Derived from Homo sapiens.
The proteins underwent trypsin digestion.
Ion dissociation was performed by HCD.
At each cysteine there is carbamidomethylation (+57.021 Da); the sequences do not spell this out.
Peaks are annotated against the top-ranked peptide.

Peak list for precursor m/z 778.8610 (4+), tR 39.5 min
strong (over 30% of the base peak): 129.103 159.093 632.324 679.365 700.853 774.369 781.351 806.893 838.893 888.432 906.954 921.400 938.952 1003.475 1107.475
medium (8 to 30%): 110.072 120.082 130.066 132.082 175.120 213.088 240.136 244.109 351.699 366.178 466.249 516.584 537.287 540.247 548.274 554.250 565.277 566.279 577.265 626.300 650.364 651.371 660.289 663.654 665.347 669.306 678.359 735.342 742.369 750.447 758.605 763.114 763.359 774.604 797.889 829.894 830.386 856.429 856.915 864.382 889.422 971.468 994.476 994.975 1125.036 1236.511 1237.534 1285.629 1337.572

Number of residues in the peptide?
26 amino acid residues.

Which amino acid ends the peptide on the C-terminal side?
It is arginine (R).

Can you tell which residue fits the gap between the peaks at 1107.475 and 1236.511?
The observed gap, 129.036, agrees with the residue mass of glutamate (E), 129.043.

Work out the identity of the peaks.
y1+ (175.120); y5++ (351.699); y8++ (548.274); y10++ (632.324); y11++ (700.853); y12++ (774.369); y12+++ (516.584); y13++ (838.893); y14++ (888.432); y15++ (938.952); y15+++ (626.300); y16++ (1003.475); y18++ (1125.036); b5+ (577.265); b7+ (735.342); b8+ (864.382); b9+ (921.400); b10+ (1107.475); b10++ (554.250); b11+ (1236.511); b12+ (1337.572); y12-CH4SO++ (742.369); y13-CH4SO++ (806.893); y13-H2O++ (829.894); y13-NH3++ (830.386); y14-CH4SO++ (856.429); y15-CH4SO++ (906.954); y16-CH4SO++ (971.468); y16-H2O++ (994.476); y16-NH3++ (994.975); b2-H2O+ (240.136); parent-NH3++++ (774.604); int(GW) (244.109); immonium H (110.072); immonium F (120.082); immonium W (159.093)

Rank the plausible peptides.
1. KEFGDTGEGWETVEM(ox)HPAYTEEELRR: 99%

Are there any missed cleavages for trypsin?
Missed cleavages: 2; C-terminal to K1 and R25.